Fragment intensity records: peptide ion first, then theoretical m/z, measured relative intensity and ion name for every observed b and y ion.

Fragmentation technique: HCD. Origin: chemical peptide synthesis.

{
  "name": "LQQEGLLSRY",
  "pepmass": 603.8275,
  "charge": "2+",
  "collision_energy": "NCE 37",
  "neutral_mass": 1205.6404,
  "x": [182.081,242.150,338.182,370.208,425.214,538.298,651.382,708.404,837.446,965.505,1093.564],
  "rel": [28,31,5,8,24,49,13,64,52,100,5],
  "ion": ["y1","b2","y2","b3","y3","y4","y5","y6","y7","y8","y9"]
}

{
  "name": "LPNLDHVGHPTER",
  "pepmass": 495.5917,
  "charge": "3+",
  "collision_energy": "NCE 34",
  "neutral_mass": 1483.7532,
  "x": [175.119,211.144,251.635,304.162,320.164,325.187,345.682,348.675,398.209,405.209,423.727,438.271,466.738,492.257,502.262,524.252,553.298,580.794,637.815,639.321,655.828,686.342,690.357,696.342,789.425,795.411,846.447,932.470,1047.497,1160.581],
  "rel": [25,7,26,3,7,9,1,6,8,8,1,1,39,2,100,24,3,27,61,13,1,39,3,57,1,18,1,8,6,1],
  "ion": ["y1","b2","y4++","y2","y5++","b3","b6++","y6++","y7++","y3","b8++","b4","y8++","b9++","y4","y9++","b5","y10++","y11++","y5","b12++","y12++","b6","y6","b7","y7","b8","y8","y9","y10"]
}

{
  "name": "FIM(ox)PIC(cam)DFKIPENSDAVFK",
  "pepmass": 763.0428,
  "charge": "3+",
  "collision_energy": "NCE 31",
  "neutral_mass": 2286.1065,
  "x": [147.113,197.128,261.160,294.181,393.250,408.195,464.287,503.746,505.248,560.288,579.314,618.332,624.335,666.346,697.869,835.398,891.940,909.431,940.467,1006.484,1013.984,1040.458,1119.568,1168.553,1247.663,1281.637,1394.731,1509.758,1669.789],
  "rel": [10,1,56,34,6,51,16,30,1,3,4,2,1,5,3,15,4,6,47,100,13,3,16,1,5,1,4,2,1],
  "ion": ["y1","y3++","b2","y2","y3","b3","y4","y9++","b4","y10++","y5","b5","y11++","y6","y12++","y14++","y15++","y8","y16++","y9","y17++","b8","y10","b9","y11","b10","y12","y13","y14"]
}

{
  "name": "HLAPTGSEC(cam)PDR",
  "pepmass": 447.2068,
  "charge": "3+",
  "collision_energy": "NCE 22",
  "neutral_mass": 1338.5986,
  "x": [175.119,194.103,251.150,260.648,274.118,290.146,322.187,332.674,338.640,382.156,387.199,397.196,410.666,419.240,477.211,509.717,520.288,547.229,577.309,664.341,676.272,763.304,793.384,820.325,921.373,953.415],
  "rel": [8,10,8,3,19,2,17,5,6,8,100,7,4,1,1,1,13,80,33,19,23,6,20,9,1,2],
  "ion": ["y1","y3++","b2","b5++","y4++","y2","b3","b7++","y5++","y6++","y3","b8++","y7++","b4","b9++","y9++","b5","y4","b6","b7","y5","y6","b8","y7","y8","b9"]
}

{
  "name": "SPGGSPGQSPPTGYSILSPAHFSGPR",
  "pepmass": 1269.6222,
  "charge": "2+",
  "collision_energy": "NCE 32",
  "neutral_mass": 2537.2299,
  "x": [175.119,185.092,242.114,272.172,299.135,329.193,386.167,416.225,540.241,563.294,668.300,700.353,716.373,755.332,771.390,843.934,868.442,892.460,935.976,955.474,1068.558,1077.042,1120.558,1149.069,1177.580,1181.643,1226.106,1268.675,1357.602,1431.738,1470.686,1488.759,1583.770,1589.807,1670.802,1686.860,1783.913,1870.945],
  "rel": [4,6,3,8,10,9,20,16,3,23,22,15,6,34,8,3,73,100,11,53,42,74,4,7,17,12,7,27,4,12,3,13,2,5,5,19,75,17],
  "ion": ["y1","b2","b3","y2","b4","y3","b5","y4","b7","y5","b8","y6","y13++","b9","y7","y16++","y8","y17++","y18++","y9","y10","y21++","y22++","y23++","y24++","y11","y25++","y12","b15","y13","b16","y14","b17","y15","b18","y16","y17","y18"]
}

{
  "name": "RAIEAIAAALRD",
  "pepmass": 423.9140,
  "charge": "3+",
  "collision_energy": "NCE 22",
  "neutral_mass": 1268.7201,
  "x": [134.045,235.640,237.637,271.158,273.156,290.146,308.674,327.700,341.230,363.219,365.216,398.737,403.230,434.256,470.272,474.267,541.309,545.304,568.849,616.341,654.393,725.430,729.425,796.468,800.462,867.505],
  "rel": [10,1,3,6,9,3,14,13,2,22,3,6,23,1,10,56,100,69,3,77,59,21,2,4,1,1],
  "ion": ["y1","b4++","y4++","b5++","y5++","y2","y6++","b6++","b3","b7++","y7++","b8++","y3","b9++","b4","y4","b5","y5","b11++","y6","b6","b7","y7","b8","y8","b9"]
}

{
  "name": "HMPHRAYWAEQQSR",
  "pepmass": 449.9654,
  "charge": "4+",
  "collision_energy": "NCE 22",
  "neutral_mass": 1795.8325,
  "x": [175.119,195.608,259.638,262.151,269.107,298.478,324.159,359.678,360.505,365.682,384.184,390.210,427.198,432.214,447.214,469.884,510.252,512.570,518.268,540.253,575.772,640.293,647.311,704.322,718.348,893.420],
  "rel": [6,2,7,28,28,1,4,1,23,1,26,63,45,1,18,11,2,1,72,49,100,54,23,8,3,1],
  "ion": ["y1","y3++","y4++","y2","b2","b7+++","y5++","y6++","b8+++","b6++","b9+++","y3","b10+++","y10+++","b7++","b11+++","y12+++","b12+++","y4","b8++","b9++","b10++","y5","b11++","y6","b7"]
}

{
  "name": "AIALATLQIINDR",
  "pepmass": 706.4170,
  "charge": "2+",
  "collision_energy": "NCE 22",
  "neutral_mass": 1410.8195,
  "x": [175.119,185.128,256.166,290.146,369.250,379.711,404.189,436.253,440.287,486.777,517.273,522.296,541.334,578.838,614.356,630.357,654.419,670.898,758.416,782.477,871.500,895.561,972.547,1008.645,1043.584,1122.688,1156.668,1227.706,1237.715],
  "rel": [8,39,100,17,55,1,68,1,53,3,62,6,33,26,42,48,20,2,87,15,38,20,75,10,66,2,14,17,1],
  "ion": ["y1","b2","b3","y2","b4","y6++","y3","y7++","b5","y8++","y4","y9++","b6","y10++","y11++","y5","b7","y12++","y6","b8","y7","b9","y8","b10","y9","b11","y10","y11","b12"]
}

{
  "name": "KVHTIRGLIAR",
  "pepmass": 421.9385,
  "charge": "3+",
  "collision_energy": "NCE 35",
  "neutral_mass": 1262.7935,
  "x": [175.119,228.171,246.156,343.227,359.240,365.230,368.235,399.769,450.293,453.288,472.324,518.822,529.346,568.357,792.484],
  "rel": [22,3,3,1,4,1,1,6,37,1,1,100,9,67,1],
  "ion": ["y1","b2","y2","y6++","y3","b3","b6++","y7++","y8++","b8++","y4","y9++","y5","y10++","b7"]
}

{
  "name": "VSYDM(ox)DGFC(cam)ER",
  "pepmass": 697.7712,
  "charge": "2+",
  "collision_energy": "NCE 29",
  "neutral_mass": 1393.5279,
  "x": [175.119,187.108,304.162,350.171,464.192,465.198,465.676,523.189,604.721,611.261,612.233,648.237,668.282,727.260,783.309,930.344,931.350,1045.371,1208.435,1295.467],
  "rel": [18,35,16,2,46,13,17,21,50,22,5,20,100,3,81,52,10,93,33,28],
  "ion": ["y1","b2","y2","b3","y3","b4","y7++","y8++","y9++","y4","b5","y10++","y5","b6","y6","y7","b8","y8","y9","y10"]
}

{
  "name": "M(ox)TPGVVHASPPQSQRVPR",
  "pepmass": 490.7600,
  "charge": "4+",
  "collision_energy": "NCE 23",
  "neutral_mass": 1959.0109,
  "x": [175.119,249.090,369.684,453.913,519.958,532.802,538.966,545.771,571.317,576.318,604.999,611.836,680.366,729.900],
  "rel": [1,12,1,2,1,4,5,1,100,5,6,8,3,1],
  "ion": ["y1","b2","b7++","y12+++","y14+++","y9++","y15+++","b11++","y16+++","y10++","y17+++","y11++","y12++","y13++"]
}

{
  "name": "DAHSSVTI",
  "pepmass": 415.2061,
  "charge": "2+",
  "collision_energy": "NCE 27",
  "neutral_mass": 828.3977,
  "x": [132.102,187.071,233.150,249.601,299.135,324.130,349.659,411.162,498.194,597.263,698.310],
  "rel": [100,1,64,1,1,37,13,28,39,48,36],
  "ion": ["y1","b2","y2","b5++","b6++","b3","b7++","b4","b5","b6","b7"]
}

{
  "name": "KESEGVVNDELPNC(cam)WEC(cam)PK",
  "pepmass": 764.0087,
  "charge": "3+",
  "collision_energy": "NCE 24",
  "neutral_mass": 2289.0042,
  "x": [147.113,173.092,244.166,404.196,440.178,474.219,479.727,531.241,533.239,544.249,545.726,602.268,630.309,719.318,729.378,786.354,843.421,879.349,958.448,993.392,1087.490,1090.444,1200.574,1203.529],
  "rel": [5,2,9,7,2,2,6,2,4,8,100,9,11,5,12,3,5,6,8,5,34,67,29,5],
  "ion": ["y1","b3++","y2","y3","y6++","b4","b9++","b5","y4","b10++","y8++","y9++","b6","y5","b7","b14++","b8","y6","b9","y7","b10","y8","b11","y9"]
}